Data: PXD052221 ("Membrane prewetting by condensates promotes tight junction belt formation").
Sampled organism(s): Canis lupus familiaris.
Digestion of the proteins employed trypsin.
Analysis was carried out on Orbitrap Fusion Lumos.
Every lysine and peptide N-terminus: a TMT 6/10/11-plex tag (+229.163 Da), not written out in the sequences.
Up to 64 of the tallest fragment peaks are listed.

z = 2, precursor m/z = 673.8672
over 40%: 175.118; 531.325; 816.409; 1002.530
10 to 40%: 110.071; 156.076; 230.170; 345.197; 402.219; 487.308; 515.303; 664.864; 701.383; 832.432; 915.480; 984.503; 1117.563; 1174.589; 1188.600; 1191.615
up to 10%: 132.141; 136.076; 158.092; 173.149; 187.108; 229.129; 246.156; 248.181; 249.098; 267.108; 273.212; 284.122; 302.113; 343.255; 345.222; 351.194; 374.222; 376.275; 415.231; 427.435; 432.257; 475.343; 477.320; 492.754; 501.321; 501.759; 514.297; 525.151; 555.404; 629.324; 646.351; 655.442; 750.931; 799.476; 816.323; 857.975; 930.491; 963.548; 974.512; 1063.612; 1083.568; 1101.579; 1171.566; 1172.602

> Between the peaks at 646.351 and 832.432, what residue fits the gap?
The separation is 186.081, consistent with tryptophan (W) at residue mass 186.079.

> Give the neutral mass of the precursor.
Multiplying (m/z − 1.00728) by 2 gives a neutral mass of 1345.720 Da.

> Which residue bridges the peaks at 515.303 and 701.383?
Subtraction gives 186.080, which matches the residue mass of tryptophan (W) (186.079).

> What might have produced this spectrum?
* DGIWDVSVAR - 99%

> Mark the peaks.
y1-NH3 at 158.092; y1 at 175.118; int VS at 187.108; y2-NH3 at 229.129; cleaved tag at 230.170; y2 at 246.156; int WD at 302.113; b1 at 345.197; y3 at 345.222; a2 at 374.222; b2 at 402.219; y4-NH3 at 415.231; y4 at 432.257; a3 at 487.308; y5-NH3 at 514.297; b3 at 515.303; y5 at 531.325; y6-NH3 at 629.324; y6 at 646.351; precursor-H2O 2+ at 664.864; b4 at 701.383; b5 at 816.409; y7 at 832.432; b6 at 915.480; b7-H2O at 984.503; y9 at 1002.530; b8-H2O at 1083.568; b8 at 1101.579

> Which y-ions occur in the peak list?
y1, y2, y3, y4, y5, y6, y7 and y9.

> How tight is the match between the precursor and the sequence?
The error is +0.4 ppm, given a calculated m/z of 673.8669.